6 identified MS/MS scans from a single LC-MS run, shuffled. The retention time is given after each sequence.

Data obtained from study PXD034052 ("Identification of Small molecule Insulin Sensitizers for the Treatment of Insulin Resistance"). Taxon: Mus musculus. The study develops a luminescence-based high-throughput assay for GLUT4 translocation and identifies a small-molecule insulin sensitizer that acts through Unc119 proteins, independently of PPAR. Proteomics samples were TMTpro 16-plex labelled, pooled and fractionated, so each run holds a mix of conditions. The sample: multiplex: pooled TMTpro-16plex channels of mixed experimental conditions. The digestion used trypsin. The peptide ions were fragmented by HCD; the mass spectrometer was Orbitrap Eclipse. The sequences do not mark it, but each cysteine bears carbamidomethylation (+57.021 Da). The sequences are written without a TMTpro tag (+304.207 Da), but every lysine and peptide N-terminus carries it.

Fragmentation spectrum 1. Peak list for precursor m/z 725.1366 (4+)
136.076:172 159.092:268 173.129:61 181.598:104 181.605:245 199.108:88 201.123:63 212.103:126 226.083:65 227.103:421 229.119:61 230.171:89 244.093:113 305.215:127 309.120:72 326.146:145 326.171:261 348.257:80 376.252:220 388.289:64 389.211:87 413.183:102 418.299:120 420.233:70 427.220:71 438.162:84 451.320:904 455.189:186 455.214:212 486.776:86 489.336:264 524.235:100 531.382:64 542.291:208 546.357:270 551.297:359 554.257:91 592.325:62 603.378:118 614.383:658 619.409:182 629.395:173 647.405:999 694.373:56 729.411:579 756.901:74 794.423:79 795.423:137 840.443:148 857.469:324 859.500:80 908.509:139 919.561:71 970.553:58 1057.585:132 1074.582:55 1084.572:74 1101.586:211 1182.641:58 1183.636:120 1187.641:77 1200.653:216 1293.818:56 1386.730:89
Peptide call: ALGTPNNEVWPEVESLQDYK [99%]
Peak labels:
136.076 172 imm. Y
159.092 268 imm. W
173.129 61 int. SL-CO
181.598 104 ?
181.605 245 ?
199.108 88 int. TP
201.123 63 int. SL
212.103 126 int. PN
226.083 65 int. NE-H2O
227.103 421 int. PE
229.119 61 int. EV
230.171 89 ?
244.093 113 int. NE
305.215 127 cleaved tag
309.120 72 ?
326.146 145 int. PNN
326.171 261 int. PEV
348.257 80 a1
376.252 220 b1
388.289 64 ?
389.211 87 ?
413.183 102 int. WPE
418.299 120 ?
420.233 70 y4-H2O²⁺
427.220 71 ?
438.162 84 ?
451.320 904 y1
455.189 186 int. PNNE
455.214 212 int. PEVE
486.776 86 ?
489.336 264 b2
524.235 100 ?
531.382 64 ?
542.291 208 ?
546.357 270 b3
551.297 359 ?
554.257 91 int. PNNEV
592.325 62 ?
603.378 118 ?
614.383 658 y2
619.409 182 a4
629.395 173 b4-H2O
647.405 999 b4
694.373 56 ?
729.411 579 y3
756.901 74 ?
794.423 79 ?
795.423 137 ?
840.443 148 y4-NH3
857.469 324 y4
859.500 80 ?
908.509 139 ?
919.561 71 ?
970.553 58 y5
1057.585 132 y6
1074.582 55 ?
1084.572 74 ?
1101.586 211 b8
1182.641 58 b9-H2O
1183.636 120 b9-NH3
1187.641 77 ?
1200.653 216 b9
1293.818 56 ?
1386.730 89 b10
Eluted at 64.4 min

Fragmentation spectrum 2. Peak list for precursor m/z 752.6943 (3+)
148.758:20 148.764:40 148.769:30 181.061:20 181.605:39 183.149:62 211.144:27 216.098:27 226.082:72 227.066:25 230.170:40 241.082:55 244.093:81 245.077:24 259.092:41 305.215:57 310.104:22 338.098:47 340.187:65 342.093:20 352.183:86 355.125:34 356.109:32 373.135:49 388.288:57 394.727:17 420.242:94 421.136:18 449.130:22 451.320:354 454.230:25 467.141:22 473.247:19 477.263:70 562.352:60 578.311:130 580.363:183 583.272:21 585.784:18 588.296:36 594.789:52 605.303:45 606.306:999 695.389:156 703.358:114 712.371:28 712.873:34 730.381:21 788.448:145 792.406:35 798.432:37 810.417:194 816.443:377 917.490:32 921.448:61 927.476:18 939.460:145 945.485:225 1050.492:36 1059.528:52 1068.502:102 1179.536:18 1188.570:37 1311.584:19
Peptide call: DGEPIENEEEDDEK [99%]
Peak labels:
148.758 20 ?
148.764 40 ?
148.769 30 ?
181.061 20 ?
181.605 39 ?
183.149 62 int. PI-CO
211.144 27 int. PI
216.098 27 int. EN-CO
226.082 72 int. EN-H2O
227.066 25 int. ED-H2O
230.170 40 ?
241.082 55 int. EE-H2O
244.093 81 int. EN
245.077 24 int. ED
259.092 41 int. EE
305.215 57 cleaved tag
310.104 22 ?
338.098 47 ?
340.187 65 int. EPI
342.093 20 ?
352.183 86 ?
355.125 34 int. ENE-H2O
356.109 32 ?
373.135 49 int. ENE
388.288 57 ?
394.727 17 ?
420.242 94 b1
421.136 18 ?
449.130 22 ?
451.320 354 y1
454.230 25 int. PIEN
467.141 22 ?
473.247 19 ?
477.263 70 b2
562.352 60 y2-H2O
578.311 130 a3
580.363 183 y2
583.272 21 int. PIENE
585.784 18 ?
588.296 36 b3-H2O
594.789 52 ?
605.303 45 ?
606.306 999 b3
695.389 156 y3
703.358 114 b4
712.371 28 ?
712.873 34 ?
730.381 21 ?
788.448 145 a5
792.406 35 y4-H2O
798.432 37 b5-H2O
810.417 194 y4
816.443 377 b5
917.490 32 a6
921.448 61 y5-H2O
927.476 18 b6-H2O
939.460 145 y5
945.485 225 b6
1050.492 36 y6-H2O
1059.528 52 b7
1068.502 102 y6
1179.536 18 y7-H2O
1188.570 37 b8
1311.584 19 y8
Eluted at 9.6 min

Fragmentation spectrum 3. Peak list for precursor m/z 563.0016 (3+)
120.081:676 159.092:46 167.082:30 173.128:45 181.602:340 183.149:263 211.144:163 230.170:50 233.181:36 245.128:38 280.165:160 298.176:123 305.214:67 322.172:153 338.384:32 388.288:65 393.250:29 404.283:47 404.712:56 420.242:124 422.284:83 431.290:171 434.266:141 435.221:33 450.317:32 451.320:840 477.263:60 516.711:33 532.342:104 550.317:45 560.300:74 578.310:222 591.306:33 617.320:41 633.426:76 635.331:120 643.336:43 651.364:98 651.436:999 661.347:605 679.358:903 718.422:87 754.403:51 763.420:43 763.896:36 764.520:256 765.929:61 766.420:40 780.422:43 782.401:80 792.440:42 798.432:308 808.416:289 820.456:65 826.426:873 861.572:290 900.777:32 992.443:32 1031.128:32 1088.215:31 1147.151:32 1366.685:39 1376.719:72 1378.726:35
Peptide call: DGTTFPLSLK [99%]
Peak labels:
120.081 676 imm. F
159.092 46 ?
167.082 30 ?
173.128 45 ?
181.602 340 ?
183.149 263 int. PL-CO
211.144 163 int. PL
230.170 50 ?
233.181 36 ?
245.128 38 int. FP
280.165 160 int. PLS-H2O
298.176 123 int. PLS
305.214 67 cleaved tag
322.172 153 ?
338.384 32 ?
388.288 65 ?
393.250 29 ?
404.283 47 ?
404.712 56 ?
420.242 124 b1
422.284 83 y5-H2O²⁺
431.290 171 y5²⁺
434.266 141 ?
435.221 33 ?
450.317 32 ?
451.320 840 y1
477.263 60 b2
516.711 33 ?
532.342 104 ?
550.317 45 a3
560.300 74 b3-H2O
578.310 222 b3
591.306 33 ?
617.320 41 ?
633.426 76 y3-H2O
635.331 120 ?
643.336 43 ?
651.364 98 a4
651.436 999 y3
661.347 605 b4-H2O
679.358 903 b4
718.422 87 ?
754.403 51 ?
763.420 43 ?
763.896 36 ?
764.520 256 y4
765.929 61 ?
766.420 40 ?
780.422 43 ?
782.401 80 ?
792.440 42 ?
798.432 308 a5
808.416 289 b5-H2O
820.456 65 ?
826.426 873 b5
861.572 290 y5
900.777 32 ?
992.443 32 ?
1031.128 32 ?
1088.215 31 ?
1147.151 32 ?
1366.685 39 ?
1376.719 72 ?
1378.726 35 ?
Eluted at 50.4 min

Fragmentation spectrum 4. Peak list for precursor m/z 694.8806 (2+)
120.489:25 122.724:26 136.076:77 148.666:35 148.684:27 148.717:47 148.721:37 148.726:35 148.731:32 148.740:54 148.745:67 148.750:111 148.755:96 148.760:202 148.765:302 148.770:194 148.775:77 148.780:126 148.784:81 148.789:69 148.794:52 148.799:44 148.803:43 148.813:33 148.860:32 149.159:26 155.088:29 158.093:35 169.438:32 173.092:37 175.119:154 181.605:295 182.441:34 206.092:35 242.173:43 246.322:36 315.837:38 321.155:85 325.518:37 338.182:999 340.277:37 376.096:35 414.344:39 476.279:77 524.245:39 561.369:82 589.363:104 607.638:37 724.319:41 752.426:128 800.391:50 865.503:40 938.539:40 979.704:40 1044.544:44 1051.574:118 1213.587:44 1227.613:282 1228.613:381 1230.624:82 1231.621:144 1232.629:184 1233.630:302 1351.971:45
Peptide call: GNIYLADYR [98%]
Peak labels:
120.489 25 ?
122.724 26 ?
136.076 77 imm. Y
148.666 35 ?
148.684 27 ?
148.717 47 ?
148.721 37 ?
148.726 35 ?
148.731 32 ?
148.740 54 ?
148.745 67 ?
148.750 111 ?
148.755 96 ?
148.760 202 ?
148.765 302 ?
148.770 194 ?
148.775 77 ?
148.780 126 ?
148.784 81 ?
148.789 69 ?
148.794 52 ?
148.799 44 ?
148.803 43 ?
148.813 33 ?
148.860 32 ?
149.159 26 ?
155.088 29 ?
158.093 35 y1-NH3
169.438 32 ?
173.092 37 ?
175.119 154 y1
181.605 295 ?
182.441 34 ?
206.092 35 ?
242.173 43 ?
246.322 36 ?
315.837 38 ?
321.155 85 y2-NH3
325.518 37 ?
338.182 999 y2
340.277 37 ?
376.096 35 ?
414.344 39 ?
476.279 77 b2
524.245 39 y4
561.369 82 a3
589.363 104 b3
607.638 37 ?
724.319 41 ?
752.426 128 b4
800.391 50 y6
865.503 40 b5
938.539 40 ?
979.704 40 ?
1044.544 44 ?
1051.574 118 b7
1213.587 44 ?
1227.613 282 ?
1228.613 381 ?
1230.624 82 ?
1231.621 144 ?
1232.629 184 ?
1233.630 302 ?
1351.971 45 ?
Eluted at 19.6 min

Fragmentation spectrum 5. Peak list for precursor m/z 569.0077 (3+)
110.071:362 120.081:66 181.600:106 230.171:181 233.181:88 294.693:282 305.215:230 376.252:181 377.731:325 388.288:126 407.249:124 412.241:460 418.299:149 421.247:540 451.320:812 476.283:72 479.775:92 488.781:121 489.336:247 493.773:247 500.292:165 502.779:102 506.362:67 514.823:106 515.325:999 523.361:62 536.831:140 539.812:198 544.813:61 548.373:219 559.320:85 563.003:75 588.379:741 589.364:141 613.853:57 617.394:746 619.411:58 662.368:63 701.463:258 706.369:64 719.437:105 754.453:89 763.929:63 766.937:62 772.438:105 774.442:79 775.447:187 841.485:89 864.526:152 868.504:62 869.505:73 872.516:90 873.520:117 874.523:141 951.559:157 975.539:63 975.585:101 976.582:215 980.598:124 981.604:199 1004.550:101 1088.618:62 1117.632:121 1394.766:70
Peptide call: ALQHSYLHK [99%]
Peak labels:
110.071 362 imm. H
120.081 66 ?
181.600 106 ?
230.171 181 ?
233.181 88 ?
294.693 282 y2²⁺
305.215 230 cleaved tag
376.252 181 b1
377.731 325 b4²⁺
388.288 126 ?
407.249 124 ?
412.241 460 b5-H2O²⁺
418.299 149 ?
421.247 540 b5²⁺
451.320 812 y1
476.283 72 y5²⁺
479.775 92 ?
488.781 121 ?
489.336 247 b2
493.773 247 b6-H2O²⁺
500.292 165 ?
502.779 102 b6²⁺
506.362 67 ?
514.823 106 ?
515.325 999 ?
523.361 62 ?
536.831 140 ?
539.812 198 ?
544.813 61 y6²⁺
548.373 219 ?
559.320 85 b7²⁺
563.003 75 prec-H2O³⁺
588.379 741 y2
589.364 141 ?
613.853 57 ?
617.394 746 b3
619.411 58 ?
662.368 63 ?
701.463 258 y3
706.369 64 ?
719.437 105 ?
754.453 89 b4
763.929 63 ?
766.937 62 ?
772.438 105 ?
774.442 79 ?
775.447 187 ?
841.485 89 b5
864.526 152 y4
868.504 62 ?
869.505 73 ?
872.516 90 ?
873.520 117 ?
874.523 141 ?
951.559 157 y5
975.539 63 ?
975.585 101 ?
976.582 215 ?
980.598 124 ?
981.604 199 ?
1004.550 101 b6
1088.618 62 y6
1117.632 121 b7
1394.766 70 ?
Eluted at 10.7 min

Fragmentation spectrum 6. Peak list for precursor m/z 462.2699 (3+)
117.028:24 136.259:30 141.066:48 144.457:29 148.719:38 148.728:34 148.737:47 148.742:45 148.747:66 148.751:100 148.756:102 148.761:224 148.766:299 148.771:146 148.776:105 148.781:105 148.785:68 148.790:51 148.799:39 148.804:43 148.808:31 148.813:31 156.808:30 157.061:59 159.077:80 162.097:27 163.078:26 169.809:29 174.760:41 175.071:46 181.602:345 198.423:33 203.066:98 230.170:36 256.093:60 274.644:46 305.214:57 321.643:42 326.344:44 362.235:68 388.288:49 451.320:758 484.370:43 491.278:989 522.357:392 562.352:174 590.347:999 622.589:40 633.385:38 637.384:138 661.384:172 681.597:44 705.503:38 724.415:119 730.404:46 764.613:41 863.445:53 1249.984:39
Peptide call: GEVASDAK [99%]
Peak labels:
117.028 24 ?
136.259 30 ?
141.066 48 int. AS-H2O
144.457 29 ?
148.719 38 ?
148.728 34 ?
148.737 47 ?
148.742 45 ?
148.747 66 ?
148.751 100 ?
148.756 102 ?
148.761 224 ?
148.766 299 ?
148.771 146 ?
148.776 105 ?
148.781 105 ?
148.785 68 ?
148.790 51 ?
148.799 39 ?
148.804 43 ?
148.808 31 ?
148.813 31 ?
156.808 30 ?
157.061 59 ?
159.077 80 int. AS
162.097 27 ?
163.078 26 ?
169.809 29 ?
174.760 41 ?
175.071 46 int. SD-CO
181.602 345 ?
198.423 33 ?
203.066 98 int. SD
230.170 36 ?
256.093 60 ?
274.644 46 ?
305.214 57 cleaved tag
321.643 42 ?
326.344 44 ?
362.235 68 b1
388.288 49 ?
451.320 758 y1
484.370 43 ?
491.278 989 b2
522.357 392 y2
562.352 174 a3
590.347 999 b3
622.589 40 ?
633.385 38 a4
637.384 138 y3
661.384 172 b4
681.597 44 ?
705.503 38 ?
724.415 119 y4
730.404 46 b5-H2O
764.613 41 ?
863.445 53 b6
1249.984 39 ?
Eluted at 7.2 min